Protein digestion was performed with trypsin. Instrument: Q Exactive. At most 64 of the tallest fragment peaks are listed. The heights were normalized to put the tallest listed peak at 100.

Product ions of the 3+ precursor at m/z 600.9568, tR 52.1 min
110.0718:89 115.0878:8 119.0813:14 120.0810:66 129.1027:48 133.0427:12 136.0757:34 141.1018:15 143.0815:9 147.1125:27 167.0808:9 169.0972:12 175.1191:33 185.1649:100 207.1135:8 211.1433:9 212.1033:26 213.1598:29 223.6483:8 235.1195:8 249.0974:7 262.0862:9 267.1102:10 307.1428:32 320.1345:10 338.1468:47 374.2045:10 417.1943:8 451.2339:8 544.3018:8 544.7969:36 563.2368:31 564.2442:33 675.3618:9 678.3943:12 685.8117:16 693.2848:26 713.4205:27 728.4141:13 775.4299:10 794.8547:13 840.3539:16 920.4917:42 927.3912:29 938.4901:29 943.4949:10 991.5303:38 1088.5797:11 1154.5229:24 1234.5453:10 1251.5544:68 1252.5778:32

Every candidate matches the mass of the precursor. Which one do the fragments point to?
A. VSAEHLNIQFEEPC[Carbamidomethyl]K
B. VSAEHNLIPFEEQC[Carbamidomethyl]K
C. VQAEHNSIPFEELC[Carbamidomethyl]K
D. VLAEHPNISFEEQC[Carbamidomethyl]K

Answer: D

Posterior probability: 99%
Annotation:
- y1, 147.1125
- y2, 307.1428
- y4, 564.2442
- y5, 693.2848
- y6, 840.3539
- y7, 927.3912
- y9, 1154.5229
- y10, 1251.5544
- y13^2, 794.8547
- b2, 213.1598
- y1-18, 129.1027
- y10-17, 1234.5453
- y11-18^2, 685.8117
- b9-18, 943.4949
- a2, 185.1649
- int. PN, 212.1033
- int. HP, 235.1195
- int. EH-18, 249.0974
- int. EH, 267.1102
- int. AEH-18, 320.1345
- int. AEH, 338.1468
- immonium H, 110.0718
- immonium F, 120.0810
- immonium C(cam), 133.0427